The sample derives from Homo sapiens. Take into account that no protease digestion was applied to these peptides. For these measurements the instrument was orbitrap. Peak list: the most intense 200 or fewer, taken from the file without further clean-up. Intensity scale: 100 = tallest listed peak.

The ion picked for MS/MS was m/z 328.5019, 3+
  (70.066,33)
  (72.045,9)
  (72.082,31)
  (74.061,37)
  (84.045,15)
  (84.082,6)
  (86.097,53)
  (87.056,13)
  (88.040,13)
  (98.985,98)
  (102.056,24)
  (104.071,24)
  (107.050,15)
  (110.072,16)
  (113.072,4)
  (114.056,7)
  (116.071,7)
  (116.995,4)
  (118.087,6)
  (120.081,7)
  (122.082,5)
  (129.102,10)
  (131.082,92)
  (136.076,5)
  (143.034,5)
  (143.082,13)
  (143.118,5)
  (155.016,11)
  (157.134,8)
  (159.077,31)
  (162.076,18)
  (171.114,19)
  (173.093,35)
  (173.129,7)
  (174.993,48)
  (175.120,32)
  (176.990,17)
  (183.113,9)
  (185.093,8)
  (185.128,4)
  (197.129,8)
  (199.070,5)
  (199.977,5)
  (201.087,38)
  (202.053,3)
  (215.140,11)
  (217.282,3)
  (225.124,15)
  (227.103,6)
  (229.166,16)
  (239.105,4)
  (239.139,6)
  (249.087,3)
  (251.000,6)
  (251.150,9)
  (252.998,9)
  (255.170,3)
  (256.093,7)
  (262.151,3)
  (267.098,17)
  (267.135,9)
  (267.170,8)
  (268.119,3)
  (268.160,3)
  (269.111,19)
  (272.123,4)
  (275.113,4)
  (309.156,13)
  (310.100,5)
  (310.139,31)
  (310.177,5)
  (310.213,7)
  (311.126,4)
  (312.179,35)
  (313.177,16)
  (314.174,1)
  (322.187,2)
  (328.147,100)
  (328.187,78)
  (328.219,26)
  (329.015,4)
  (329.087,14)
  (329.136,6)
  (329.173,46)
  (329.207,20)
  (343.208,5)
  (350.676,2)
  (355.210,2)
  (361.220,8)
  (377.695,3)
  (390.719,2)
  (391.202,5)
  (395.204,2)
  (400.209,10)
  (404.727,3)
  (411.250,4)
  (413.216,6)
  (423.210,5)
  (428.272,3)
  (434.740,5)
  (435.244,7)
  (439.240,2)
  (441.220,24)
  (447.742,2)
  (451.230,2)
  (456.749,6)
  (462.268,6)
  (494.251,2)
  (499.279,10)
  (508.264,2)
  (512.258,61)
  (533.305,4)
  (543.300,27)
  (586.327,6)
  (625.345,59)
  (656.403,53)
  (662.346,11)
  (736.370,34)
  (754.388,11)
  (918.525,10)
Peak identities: 175.12 is y1, 312.18 is y2, 441.22 is y3, 512.26 is y4, 625.35 is y5, 313.18 is y5^2+, 754.39 is y6, 377.70 is y6^2+, 413.22 is y7^2+, 159.08 is b2, 423.21 is y3-18, 494.25 is y4-18, 736.37 is y6-18, 131.08 is a2, 272.12 is int AAE, 314.17 is int AEL, 451.23 is int LAEH, 84.05 is imm. E-18, 86.10 is imm. L/I, 102.06 is imm. E, 110.07 is imm. H
Interpretation: SAAELAEHR, high, 99%
PTMs: none | Theoretical neutral mass: 982.4832 Da | Precursor mass error: +0.7 ppm | Intensity explained: 28% | Bond coverage: 7 of 8 | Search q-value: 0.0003 | Source protein: Mitoguardin 1 (MIGA1, Q8NAN2) | Residues: 329-337 | Taxon: Homo sapiens | Precursor neutral mass: 982.484 Da | Order not fixed by the main ion series: S1-A2